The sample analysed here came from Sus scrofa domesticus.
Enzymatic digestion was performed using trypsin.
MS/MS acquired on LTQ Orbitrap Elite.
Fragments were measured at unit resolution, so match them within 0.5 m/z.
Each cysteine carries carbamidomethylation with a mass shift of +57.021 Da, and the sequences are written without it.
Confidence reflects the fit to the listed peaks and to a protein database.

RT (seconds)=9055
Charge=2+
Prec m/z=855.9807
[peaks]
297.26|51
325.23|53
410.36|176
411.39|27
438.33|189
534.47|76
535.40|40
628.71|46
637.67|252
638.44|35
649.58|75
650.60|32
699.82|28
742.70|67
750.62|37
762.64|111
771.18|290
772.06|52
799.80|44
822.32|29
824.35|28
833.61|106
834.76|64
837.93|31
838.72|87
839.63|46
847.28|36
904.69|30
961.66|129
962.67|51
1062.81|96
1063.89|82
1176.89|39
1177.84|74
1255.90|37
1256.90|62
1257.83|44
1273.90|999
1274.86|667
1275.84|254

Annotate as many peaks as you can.
534.47 = y4, 762.64 = y6, 833.61 = y7, 904.69 = y8, 961.66 = y9, 1176.89 = y11, 1273.90 = y12, 637.67 = y12 2+, 742.70 = y14 2+, 771.18 = y15 2+, 799.80 = y16 2+, 325.23 = b4, 438.33 = b5, 750.62 = b8, 1177.84 = b13, 1255.90 = y12-H2O, 1256.90 = y12-NH3, 410.36 = a5, 1062.81 = y10 or b12, 847.28 = p-H2O 2+, 834.76 = y7 isotope, 962.67 = y9 isotope, 1257.83 = y12-NH3 isotope, 1274.86 = y12 isotope

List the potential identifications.
LGGPIPNTGAALDFVLR
Reliability: 0.99

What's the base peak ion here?
m/z 1273.90 is identified as y12, representing the last 12 residues (PNTGAALDFVLR), charge 1+.

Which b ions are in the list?
b4, b5, b8 and b13.

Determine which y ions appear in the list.
y4, y6, y7, y8, y9, y11, y12, y14, y15 and y16.